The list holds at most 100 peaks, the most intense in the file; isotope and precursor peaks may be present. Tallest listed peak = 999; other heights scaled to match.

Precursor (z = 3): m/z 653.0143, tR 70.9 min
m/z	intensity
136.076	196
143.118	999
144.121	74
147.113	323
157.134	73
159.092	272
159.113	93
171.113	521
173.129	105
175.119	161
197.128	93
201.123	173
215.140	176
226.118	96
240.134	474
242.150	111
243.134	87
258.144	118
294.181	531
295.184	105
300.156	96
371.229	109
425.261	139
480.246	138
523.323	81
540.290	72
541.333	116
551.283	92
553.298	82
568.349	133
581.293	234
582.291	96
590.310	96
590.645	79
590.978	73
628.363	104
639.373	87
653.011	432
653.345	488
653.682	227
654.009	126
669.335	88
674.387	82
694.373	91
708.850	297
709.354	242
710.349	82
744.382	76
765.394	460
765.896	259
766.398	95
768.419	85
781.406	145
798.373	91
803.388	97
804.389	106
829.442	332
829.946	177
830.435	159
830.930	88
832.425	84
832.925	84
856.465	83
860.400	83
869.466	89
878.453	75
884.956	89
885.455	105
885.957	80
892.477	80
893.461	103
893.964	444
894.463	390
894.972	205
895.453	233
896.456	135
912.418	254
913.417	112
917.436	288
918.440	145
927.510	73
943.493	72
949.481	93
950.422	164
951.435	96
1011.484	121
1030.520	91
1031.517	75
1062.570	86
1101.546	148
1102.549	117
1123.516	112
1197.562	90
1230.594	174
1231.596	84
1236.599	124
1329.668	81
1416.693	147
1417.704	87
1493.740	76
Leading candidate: AVEKLSVEALNSLTGEFK + a sodium ion in place of a proton (+21.982 Da) (site open) - good
Source protein: Creatine kinase M-type (Ckm, P07310)
Fragment ions: 143.118 = a2, 144.121 = a2 isotope, 147.113 = y1, 171.113 = b2, 173.129 = internal LS-CO, 197.128 = internal LT-H2O, 201.123 = internal LS, 215.140 = internal LT, 240.134 = internal EK-H2O, 258.144 = internal EK, 294.181 = y2, 295.184 = y2 isotope, 300.156 = b3, 371.229 = internal EKL, 480.246 = y4, 523.323 = b5-H2O, 540.290 = y10²⁺, 541.333 = b5, 553.298 = y15³⁺, 581.293 = y5, 582.291 = y5 isotope, 628.363 = b6, 653.011 = parent³⁺, 653.345 = parent³⁺ isotope, 653.682 = parent³⁺ 2nd isotope, 694.373 = y6, 708.850 = y13²⁺, 709.354 = y13²⁺ isotope, 765.394 = y14²⁺, 765.896 = y14²⁺ isotope, 766.398 = y14²⁺ 2nd isotope, 781.406 = y7, 829.442 = y15²⁺, 829.946 = y15²⁺ isotope, 832.425 = b16²⁺, 832.925 = b16²⁺ isotope, 878.453 = b8, 884.956 = y16-H2O²⁺, 885.455 = y16-NH3²⁺, 885.957 = y16-NH3²⁺ isotope, 893.964 = y16²⁺, 894.463 = y16²⁺ isotope, 894.972 = y16²⁺ 2nd isotope, 895.453 = y8, 896.456 = y8 isotope, 943.493 = y17²⁺, 949.481 = b9, 1062.570 = b10, 1230.594 = y11, 1231.596 = y11 isotope, 1329.668 = y12, 1416.693 = y13, 1417.704 = y13 isotope

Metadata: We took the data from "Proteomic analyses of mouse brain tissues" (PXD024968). Sampled organism(s): Mus musculus. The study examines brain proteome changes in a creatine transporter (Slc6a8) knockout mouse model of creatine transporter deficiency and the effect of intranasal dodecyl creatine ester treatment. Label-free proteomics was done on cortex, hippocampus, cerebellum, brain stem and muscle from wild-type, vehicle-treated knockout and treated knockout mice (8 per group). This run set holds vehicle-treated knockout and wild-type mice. Digestion: trypsin. Spectra from Q Exactive HF, fragmentation method HCD.